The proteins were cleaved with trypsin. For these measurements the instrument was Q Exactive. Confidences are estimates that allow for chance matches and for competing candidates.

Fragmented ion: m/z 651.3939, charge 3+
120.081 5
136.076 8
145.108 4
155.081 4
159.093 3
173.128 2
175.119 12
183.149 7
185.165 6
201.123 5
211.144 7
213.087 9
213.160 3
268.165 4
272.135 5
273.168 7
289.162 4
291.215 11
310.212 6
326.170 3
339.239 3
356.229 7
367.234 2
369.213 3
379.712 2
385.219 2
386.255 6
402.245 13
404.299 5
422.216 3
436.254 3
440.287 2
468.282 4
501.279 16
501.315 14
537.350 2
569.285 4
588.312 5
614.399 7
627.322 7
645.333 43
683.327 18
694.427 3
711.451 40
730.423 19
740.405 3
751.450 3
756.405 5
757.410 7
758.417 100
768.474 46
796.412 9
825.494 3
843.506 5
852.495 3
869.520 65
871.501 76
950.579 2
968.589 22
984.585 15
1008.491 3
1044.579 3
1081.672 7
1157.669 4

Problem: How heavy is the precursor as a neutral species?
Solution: M = (m/z − 1.00728) × 3 = 1951.160 Da.

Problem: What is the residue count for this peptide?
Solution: Number of residues: 17.

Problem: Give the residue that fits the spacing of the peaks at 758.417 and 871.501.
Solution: Gap of 113.084 observed, consistent with residue mass 113.084 for leucine or isoleucine (L/I).

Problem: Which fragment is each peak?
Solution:
175.119	y1
289.162	y2
402.245	y3
501.315	y4
614.399	y5
711.451	y6
356.229	y6++
768.474	y7
869.520	y8
968.589	y9
1081.672	y10
273.168	b1
386.255	b2
501.279	b3
588.312	b4
645.333	b5
758.417	b6
871.501	b7
984.585	b8
272.135	y2-NH3
385.219	y3-NH3
694.427	y6-NH3
751.450	y7-NH3
852.495	y8-NH3
950.579	y9-H2O
627.322	b5-H2O
740.405	b6-H2O
730.423	a6
843.506	a7
155.081	internal GP
173.128	internal VT-CO
183.149	internal PL-CO
185.165	internal LV-CO
201.123	internal VT
211.144	internal PL
213.160	internal LV
268.165	internal GPL
310.212	internal PLV
367.234	internal GPLV
369.213	internal TGPL
440.287	internal LVIN
145.108	whole tag

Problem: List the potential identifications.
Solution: [+144.1021]-QLDSGLLLVTGPLVINR (confidence 99%)

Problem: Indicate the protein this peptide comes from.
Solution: Large ribosomal subunit protein eL6 (Rpl6, P47911), residues 175 to 191.

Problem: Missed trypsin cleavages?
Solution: No, none.

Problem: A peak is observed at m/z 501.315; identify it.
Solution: m/z 501.315 corresponds to y4, i.e. the last 4 residues (VINR), charge 1+.